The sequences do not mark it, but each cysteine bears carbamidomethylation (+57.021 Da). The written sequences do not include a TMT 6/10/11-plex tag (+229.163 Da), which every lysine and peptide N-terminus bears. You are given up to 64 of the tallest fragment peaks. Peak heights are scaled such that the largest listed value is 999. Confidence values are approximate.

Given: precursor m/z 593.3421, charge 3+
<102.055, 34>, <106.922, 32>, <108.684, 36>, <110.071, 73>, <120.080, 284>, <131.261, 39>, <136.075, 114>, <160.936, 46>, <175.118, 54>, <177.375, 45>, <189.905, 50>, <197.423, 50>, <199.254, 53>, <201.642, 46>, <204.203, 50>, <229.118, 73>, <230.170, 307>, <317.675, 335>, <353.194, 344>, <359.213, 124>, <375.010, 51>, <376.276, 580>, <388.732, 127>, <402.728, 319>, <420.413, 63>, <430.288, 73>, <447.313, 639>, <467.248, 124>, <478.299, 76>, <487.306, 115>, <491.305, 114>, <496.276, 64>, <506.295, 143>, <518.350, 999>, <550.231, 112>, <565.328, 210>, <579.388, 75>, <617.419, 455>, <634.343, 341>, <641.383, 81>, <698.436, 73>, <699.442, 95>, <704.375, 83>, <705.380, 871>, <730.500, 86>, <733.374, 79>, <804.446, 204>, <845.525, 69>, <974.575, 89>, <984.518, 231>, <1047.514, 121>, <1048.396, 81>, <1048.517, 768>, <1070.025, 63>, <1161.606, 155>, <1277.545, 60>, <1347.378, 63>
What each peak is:
376.276,y1
447.313,y2
518.350,y3
617.419,y4
730.500,y5
845.525,y6
974.575,y7
430.288,b2
487.306,b3
634.343,b4
705.380,b5
804.446,b6
1048.517,b8
1161.606,b9
641.383,b5-CH4SO
984.518,b8-CH4SO
229.118,internal VE
102.055,imm(E)
230.170,intact tag
Putative peptide: SLGM(ox)AVEDLVAAK
Posterior probability: 99%
Lower-ranked matches: none found
Calculated monoisotopic mass: 1777.0061 Da | Precursor error: -0.9 ppm | Share of listed intensity explained: 61%

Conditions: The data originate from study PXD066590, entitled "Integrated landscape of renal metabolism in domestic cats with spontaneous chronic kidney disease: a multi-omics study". Organism of origin: Felis catus. Experimental condition: material: kidney medulla. Protease used: trypsin. For these measurements the instrument was Orbitrap Fusion Lumos.